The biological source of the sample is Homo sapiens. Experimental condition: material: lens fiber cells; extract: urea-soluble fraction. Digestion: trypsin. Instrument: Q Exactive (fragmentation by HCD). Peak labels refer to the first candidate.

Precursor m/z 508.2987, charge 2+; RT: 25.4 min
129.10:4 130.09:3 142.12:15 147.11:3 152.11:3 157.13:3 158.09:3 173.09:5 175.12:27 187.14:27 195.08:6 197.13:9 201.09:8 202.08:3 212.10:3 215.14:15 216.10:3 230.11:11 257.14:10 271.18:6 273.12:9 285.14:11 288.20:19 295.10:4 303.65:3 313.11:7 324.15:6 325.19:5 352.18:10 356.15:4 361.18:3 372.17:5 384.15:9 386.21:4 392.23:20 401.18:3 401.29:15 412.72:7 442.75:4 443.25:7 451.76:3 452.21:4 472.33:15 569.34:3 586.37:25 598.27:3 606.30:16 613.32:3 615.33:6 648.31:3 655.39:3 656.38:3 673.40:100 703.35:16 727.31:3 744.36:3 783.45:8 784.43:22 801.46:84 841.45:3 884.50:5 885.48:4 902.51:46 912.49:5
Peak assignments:
  673.40 y6
  801.46 y7
  902.51 y8
  175.12 y1
  187.14 a2
  586.37 y5
  784.43 y7-NH3
  392.23 y7-H2O++
  288.20 y2
  401.29 y3
  472.33 y4
  215.14 b2
  230.11 int. TQ
  273.12 int. SNA
  197.13 b2-H2O
  783.45 y7-H2O
  271.18 y2-NH3
  884.50 y8-H2O
  325.19 b3-H2O
  386.21 int. SNAI
  885.48 y8-NH3
  442.75 y8-H2O++
  569.34 y5-NH3
  655.39 y6-H2O
  656.38 y6-NH3
  401.18 int. QSNA
  212.10 int. TQ-H2O
  158.09 y1-NH3
  216.10 int. QS
  202.08 int. SN
  451.76 y8++
Proposed sequence: ITQSNAILR
Reliability: 99%
Alternative assignments: none
Formula: C43H78N14O14 | Error: +0.6 ppm | Matched intensity: 72% | Bond coverage: 8 of 8 | Measured neutral mass: 1014.583 Da | Order taken from the database: none